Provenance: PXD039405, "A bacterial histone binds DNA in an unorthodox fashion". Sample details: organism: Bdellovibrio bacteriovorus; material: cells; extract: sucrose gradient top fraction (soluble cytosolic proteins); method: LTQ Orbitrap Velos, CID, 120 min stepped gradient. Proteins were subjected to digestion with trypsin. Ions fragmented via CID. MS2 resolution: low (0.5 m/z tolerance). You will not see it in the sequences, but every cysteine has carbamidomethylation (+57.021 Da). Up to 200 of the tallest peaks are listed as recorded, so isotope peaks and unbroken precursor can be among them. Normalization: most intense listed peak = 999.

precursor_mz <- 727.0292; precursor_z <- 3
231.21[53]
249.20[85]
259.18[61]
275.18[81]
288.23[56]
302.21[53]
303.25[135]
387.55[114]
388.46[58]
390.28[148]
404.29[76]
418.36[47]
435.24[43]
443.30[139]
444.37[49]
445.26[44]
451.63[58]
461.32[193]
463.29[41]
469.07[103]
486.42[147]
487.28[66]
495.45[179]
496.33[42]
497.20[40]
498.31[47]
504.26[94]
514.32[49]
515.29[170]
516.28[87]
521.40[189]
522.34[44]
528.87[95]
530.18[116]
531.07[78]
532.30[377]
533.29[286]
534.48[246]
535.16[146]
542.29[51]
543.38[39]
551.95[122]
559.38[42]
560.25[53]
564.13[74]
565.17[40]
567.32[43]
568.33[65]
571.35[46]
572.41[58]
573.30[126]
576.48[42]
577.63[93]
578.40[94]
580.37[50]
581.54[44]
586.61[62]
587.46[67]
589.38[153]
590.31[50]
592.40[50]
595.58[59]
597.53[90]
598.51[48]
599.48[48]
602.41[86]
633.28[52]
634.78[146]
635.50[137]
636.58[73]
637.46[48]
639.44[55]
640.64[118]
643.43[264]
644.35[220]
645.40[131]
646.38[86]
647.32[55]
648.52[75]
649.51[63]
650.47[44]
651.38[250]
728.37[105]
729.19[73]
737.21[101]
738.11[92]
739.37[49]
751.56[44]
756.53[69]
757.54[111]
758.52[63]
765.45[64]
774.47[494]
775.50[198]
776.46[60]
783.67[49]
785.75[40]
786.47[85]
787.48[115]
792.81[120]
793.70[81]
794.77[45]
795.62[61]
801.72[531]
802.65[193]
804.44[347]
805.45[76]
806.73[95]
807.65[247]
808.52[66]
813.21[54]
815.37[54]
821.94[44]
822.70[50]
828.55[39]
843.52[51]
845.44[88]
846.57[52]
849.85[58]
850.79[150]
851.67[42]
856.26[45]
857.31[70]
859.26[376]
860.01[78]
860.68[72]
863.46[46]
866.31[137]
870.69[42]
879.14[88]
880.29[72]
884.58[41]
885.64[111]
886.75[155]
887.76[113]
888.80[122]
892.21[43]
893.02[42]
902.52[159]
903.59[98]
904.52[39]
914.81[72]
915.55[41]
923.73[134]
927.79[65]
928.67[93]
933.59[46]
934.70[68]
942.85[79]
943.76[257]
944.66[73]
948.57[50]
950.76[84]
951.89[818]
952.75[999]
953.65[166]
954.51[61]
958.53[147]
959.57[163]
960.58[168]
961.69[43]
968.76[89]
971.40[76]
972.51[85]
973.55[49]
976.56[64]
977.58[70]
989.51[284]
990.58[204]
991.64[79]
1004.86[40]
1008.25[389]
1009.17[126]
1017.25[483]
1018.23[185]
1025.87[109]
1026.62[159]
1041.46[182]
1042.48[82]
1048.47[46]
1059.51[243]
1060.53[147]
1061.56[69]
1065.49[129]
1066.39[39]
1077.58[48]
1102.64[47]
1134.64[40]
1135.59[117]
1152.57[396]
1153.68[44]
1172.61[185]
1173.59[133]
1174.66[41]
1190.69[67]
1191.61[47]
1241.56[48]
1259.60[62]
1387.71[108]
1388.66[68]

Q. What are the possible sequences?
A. {"EFGEDERLTLSQIENRDK": "confident, 99%"}

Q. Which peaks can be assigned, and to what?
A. 249.20 a(2), 418.36 y(3), 463.29 b(4), 495.45 y(8) 2+, 515.29 y(4)-NH3, 532.30 y(4), 551.95 y(9) 2+, 578.40 b(5), 602.41 y(10) 2+, 737.21 y(12) 2+, 774.47 y(6), 775.50 y(6) isotope, 801.72 y(13) 2+, 845.44 b(7)-H2O, 846.57 b(7)-H2O isotope, 859.26 y(14) 2+, 863.46 b(7), 902.52 y(7), 903.59 y(7) isotope, 923.73 y(15) 2+, 951.89 y(16) 2+, 958.53 b(8)-H2O, 959.57 b(16) 2+ or b(8)-NH3, 972.51 y(8)-NH3, 973.55 y(8)-NH3 isotope, 976.56 b(8), 989.51 y(8), 990.58 y(8) isotope, 1008.25 b(17)-H2O 2+, 1017.25 b(17) 2+, 1025.87 y(17) 2+, 1077.58 b(9), 1102.64 y(9), 1190.69 b(10), 1191.61 b(10) isotope

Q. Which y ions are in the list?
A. y3, y4, y6, y7, y8, y9, y10, y12, y13, y14, y15, y16 and y17.

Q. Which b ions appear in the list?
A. b4, b5, b7, b8, b9, b10 and b17.

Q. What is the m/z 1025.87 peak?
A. The ion observed at m/z 1025.87 is y(17) 2+. It represents the last 17 residues (FGEDERLTLSQIENRDK), charge 2+.